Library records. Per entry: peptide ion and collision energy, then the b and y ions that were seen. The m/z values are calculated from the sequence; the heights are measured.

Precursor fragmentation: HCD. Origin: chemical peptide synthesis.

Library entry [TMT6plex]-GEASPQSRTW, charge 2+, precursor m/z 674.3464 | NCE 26
205.10	110 "y1"
287.19	80 "b1"
306.14	210 "y2"
416.23	420 "b2"
487.27	280 "b3"
521.78	999 "b8²⁺"
572.30	579 "b9²⁺"
574.30	899 "b4"
774.39	370 "y6"
799.41	380 "b6"
861.42	250 "y7"
886.45	170 "b7"
932.46	440 "y8"
1061.50	110 "y9"

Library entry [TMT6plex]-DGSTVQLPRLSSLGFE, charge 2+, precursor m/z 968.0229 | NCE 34
148.06	100 "y1"
295.13	200 "y2"
345.20	999 "b1"
402.22	200 "b2"
489.25	300 "b3"
590.30	400 "b4"
592.34	200 "b9²⁺"
689.37	400 "b5"
692.39	100 "b11²⁺"
735.91	200 "b12²⁺"
792.45	300 "b13²⁺"
817.43	899 "b6"
820.96	400 "b14²⁺"
894.50	300 "b15²⁺"
930.51	799 "b7"
1005.54	699 "y9"
1118.62	200 "y10"
1246.68	300 "y11"
1345.75	200 "y12"
1446.80	100 "y13"
1590.85	500 "y15"

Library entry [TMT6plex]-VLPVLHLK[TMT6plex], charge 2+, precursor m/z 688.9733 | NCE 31
329.24	679 "b1"
376.28	330 "y1"
442.32	829 "b2"
444.80	20 "b6²⁺"
468.32	110 "y6²⁺"
489.36	310 "y2"
524.86	170 "y7²⁺"
626.42	330 "y3"
638.44	150 "b4"
739.50	130 "y4"
751.53	240 "b5"
838.57	30 "y5"
888.59	200 "b6"
935.62	999 "y6"
1001.67	100 "b7"
1048.71	380 "y7"

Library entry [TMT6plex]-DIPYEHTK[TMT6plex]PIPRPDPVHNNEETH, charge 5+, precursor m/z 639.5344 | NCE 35
156.08	999 "y1"
257.12	280 "y2"
345.20	519 "b1"
386.17	60 "y3"
440.68	70 "y7²⁺"
458.28	719 "b2"
481.61	110 "b8³⁺"
492.75	110 "b6²⁺"
513.96	20 "b9³⁺"
515.21	30 "y4"
538.74	20 "y9²⁺"
543.28	50 "b7²⁺"
551.65	50 "b10³⁺"
555.33	40 "b3"
629.25	60 "y5"
636.04	50 "b12³⁺"
706.73	899 "b14³⁺"
718.40	170 "b4"
721.91	110 "b8²⁺"
739.08	130 "b15³⁺"
743.30	70 "y6"
772.10	210 "b16³⁺"
817.79	60 "b17³⁺"
826.97	50 "b10²⁺"
847.44	250 "b5"
880.35	40 "y7"
984.50	40 "b6"
1076.48	30 "y9"

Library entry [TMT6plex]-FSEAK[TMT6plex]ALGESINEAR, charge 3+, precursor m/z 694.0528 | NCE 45
175.12	889 "y1"
246.16	999 "y2"
375.20	90 "y3"
377.24	330 "b1"
464.27	200 "b2"
489.24	100 "y4"
511.31	320 "b5²⁺"
546.83	350 "b6²⁺"
593.31	430 "b3"
602.33	80 "y5"
603.37	170 "b7²⁺"
631.88	200 "b8²⁺"
664.35	230 "b4"
689.36	310 "y6"
696.40	350 "b9²⁺"
708.90	30 "y11²⁺"
739.92	230 "b10²⁺"
744.42	40 "y12²⁺"
796.46	30 "b11²⁺"
808.94	20 "y13²⁺"
818.40	60 "y7"
852.46	40 "y14²⁺"
853.48	50 "b12²⁺"
875.42	240 "y8"
953.52	20 "b14²⁺"
988.51	160 "y9"
1021.61	40 "b5"
1059.54	210 "y10"
1092.65	20 "b6"
1416.80	10 "y11"

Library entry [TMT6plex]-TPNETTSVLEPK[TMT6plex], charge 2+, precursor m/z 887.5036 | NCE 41
331.22	390 "b1"
376.28	200 "y1"
473.33	999 "y2"
542.31	60 "b3"
602.37	80 "y3"
671.36	120 "b4"
715.46	80 "y4"
772.40	60 "b5"
814.52	20 "y5"
873.45	50 "b6"
901.56	20 "y6"
960.48	110 "b7"
1002.60	10 "y7"
1059.55	60 "b8"
1172.64	30 "b9"
1301.68	20 "b10"

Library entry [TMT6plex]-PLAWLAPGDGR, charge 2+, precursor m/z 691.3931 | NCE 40
175.12	160 "y1"
232.14	999 "y2"
327.22	30 "b1"
347.17	20 "y3"
440.31	240 "b2"
501.24	170 "y5"
511.34	390 "b3"
572.28	110 "y6"
685.36	90 "y7"
697.42	270 "b4"
810.51	180 "b5"
871.44	80 "y8"
881.54	130 "b6"
942.48	70 "y9"
1055.56	30 "y10"
1150.65	30 "b9"